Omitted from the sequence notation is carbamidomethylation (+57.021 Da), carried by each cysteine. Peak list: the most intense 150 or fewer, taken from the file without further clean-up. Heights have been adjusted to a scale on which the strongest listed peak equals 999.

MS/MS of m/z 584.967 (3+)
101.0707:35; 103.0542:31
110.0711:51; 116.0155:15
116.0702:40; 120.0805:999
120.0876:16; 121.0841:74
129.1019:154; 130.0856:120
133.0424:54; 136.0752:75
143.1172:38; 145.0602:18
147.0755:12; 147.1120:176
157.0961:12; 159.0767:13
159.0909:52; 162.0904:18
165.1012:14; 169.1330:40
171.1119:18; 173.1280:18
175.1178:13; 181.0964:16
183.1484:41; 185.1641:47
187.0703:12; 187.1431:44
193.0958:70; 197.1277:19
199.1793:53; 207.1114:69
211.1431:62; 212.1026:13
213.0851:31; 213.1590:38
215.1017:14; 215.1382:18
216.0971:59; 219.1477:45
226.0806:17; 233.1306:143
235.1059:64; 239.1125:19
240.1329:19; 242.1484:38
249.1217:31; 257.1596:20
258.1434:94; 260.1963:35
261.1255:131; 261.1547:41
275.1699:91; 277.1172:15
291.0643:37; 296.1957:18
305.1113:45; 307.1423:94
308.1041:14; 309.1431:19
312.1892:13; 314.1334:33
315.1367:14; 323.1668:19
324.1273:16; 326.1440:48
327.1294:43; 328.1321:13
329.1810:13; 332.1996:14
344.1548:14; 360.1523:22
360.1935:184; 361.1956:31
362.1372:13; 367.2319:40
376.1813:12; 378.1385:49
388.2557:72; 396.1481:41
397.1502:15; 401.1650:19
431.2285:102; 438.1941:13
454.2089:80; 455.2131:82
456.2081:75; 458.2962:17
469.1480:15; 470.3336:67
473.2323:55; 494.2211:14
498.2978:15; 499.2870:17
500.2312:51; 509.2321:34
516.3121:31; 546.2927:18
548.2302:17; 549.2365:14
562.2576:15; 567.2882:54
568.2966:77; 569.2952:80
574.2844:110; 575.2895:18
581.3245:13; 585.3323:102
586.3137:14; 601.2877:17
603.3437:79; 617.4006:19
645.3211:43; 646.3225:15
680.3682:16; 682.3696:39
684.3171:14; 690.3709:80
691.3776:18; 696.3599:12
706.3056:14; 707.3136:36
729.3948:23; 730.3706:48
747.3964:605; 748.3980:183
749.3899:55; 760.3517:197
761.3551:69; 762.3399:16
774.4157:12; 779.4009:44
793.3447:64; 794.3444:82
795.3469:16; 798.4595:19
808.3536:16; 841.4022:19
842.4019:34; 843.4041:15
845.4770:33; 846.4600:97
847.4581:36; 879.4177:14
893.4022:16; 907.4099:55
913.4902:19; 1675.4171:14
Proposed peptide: M(+15.99)IVAE(+14.02)ADFVGSSQLQK (0.90)
Bonds covered: 14 of 15 | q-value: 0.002 | Observed mass: 1751.879 Da
Peak labels: 101.07 is imm(Q); 120.08 is imm(F); 121.08 is imm(F) M+1; 129.10 is y1-18; 130.09 is y1-17; 143.12 is int. VA-28; 145.06 is int. GS; 147.11 is y1; 157.10 is int. VG; 159.08 is int. AD-28; 171.11 is int. VA; 185.16 is int. IV-28; 187.07 is int. AD; 197.13 is b2-64; 213.16 is int. IV; 215.10 is int. AE(+14.02); 216.10 is int. SQ; 233.13 is a2; 242.15 is int. QL; 257.16 is y2-18; 258.14 is y2-17; 261.13 is b2; 275.17 is y2; 296.20 is b3-64; 329.18 is int. SQL; 332.20 is a3; 360.15 is int. GSSQ; 360.19 is b3; 361.20 is b3 M+1; 367.23 is b4-64; 388.26 is y3; 401.17 is int. AE(+14.02)AD; 431.23 is b4; 498.30 is y4-18; 499.29 is y4-17; 516.31 is y4; 546.29 is a5; 574.28 is b5; 575.29 is b5 M+1; 581.32 is b6-64; 603.34 is y5; 645.32 is b6; 646.32 is b6 M+1; 690.37 is y6; 691.38 is y6 M+1; 730.37 is y7-17; 747.40 is y7; 748.40 is y7 M+1; 760.35 is b7; 761.36 is b7 M+1; 846.46 is y8; 847.46 is y8 M+1; 879.42 is a8; 907.41 is b8

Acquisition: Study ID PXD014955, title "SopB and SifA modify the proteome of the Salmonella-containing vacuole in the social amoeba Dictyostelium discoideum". Organisms in this study: Dictyostelium discoideum and Salmonella enterica subsp. enterica serovar Typhimurium str. 14028S. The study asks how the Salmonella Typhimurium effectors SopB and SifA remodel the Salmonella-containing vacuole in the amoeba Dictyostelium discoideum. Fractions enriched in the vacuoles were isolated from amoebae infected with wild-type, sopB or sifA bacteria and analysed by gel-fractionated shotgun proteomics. Sample conditions: fraction: gel slice 7. For digestion, trypsin was used. Instrument = Q Exactive; fragmentation = HCD.